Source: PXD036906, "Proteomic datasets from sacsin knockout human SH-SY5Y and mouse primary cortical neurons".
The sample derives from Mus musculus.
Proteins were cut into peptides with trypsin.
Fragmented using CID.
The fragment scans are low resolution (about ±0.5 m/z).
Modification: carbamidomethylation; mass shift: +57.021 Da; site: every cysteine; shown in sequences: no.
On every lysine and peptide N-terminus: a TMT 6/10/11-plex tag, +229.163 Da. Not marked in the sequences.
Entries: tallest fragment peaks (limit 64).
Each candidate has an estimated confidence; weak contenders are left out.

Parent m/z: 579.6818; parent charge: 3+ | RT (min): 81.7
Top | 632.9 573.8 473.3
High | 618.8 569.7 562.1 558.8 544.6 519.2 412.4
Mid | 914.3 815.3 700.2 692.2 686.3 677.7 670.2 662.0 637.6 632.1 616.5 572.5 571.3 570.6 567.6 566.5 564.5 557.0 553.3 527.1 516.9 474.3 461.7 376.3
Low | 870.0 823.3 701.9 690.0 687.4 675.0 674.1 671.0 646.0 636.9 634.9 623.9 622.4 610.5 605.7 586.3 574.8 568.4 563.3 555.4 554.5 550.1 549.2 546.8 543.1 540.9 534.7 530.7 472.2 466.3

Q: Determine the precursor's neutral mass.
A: M = (m/z − 1.00728) × 3 = 1736.024 Da.

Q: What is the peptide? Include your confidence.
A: ETLLHVDNLPK - 0.99

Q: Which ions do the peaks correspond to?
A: 376.3 [y1], 412.4 [b5(2+)], 461.7 [b6(2+)], 473.3 [y2], 474.3 [y2 13C], 519.2 [b7(2+)], 567.6 [b8-H2O(2+)], 573.8 [precursor-H2O(3+)], 632.9 [b9(2+)], 686.3 [b4], 687.4 [b4 13C], 815.3 [y5]

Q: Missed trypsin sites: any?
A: None present.

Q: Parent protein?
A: Contactin-associated protein like 5-2 (Cntnap5b, Q0V8T8), residues 872 to 882.

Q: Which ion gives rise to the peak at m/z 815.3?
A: m/z 815.3 is labelled y5, which refers to the last 5 residues (DNLPK), charge 1+.

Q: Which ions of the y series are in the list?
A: y1, y2 and y5.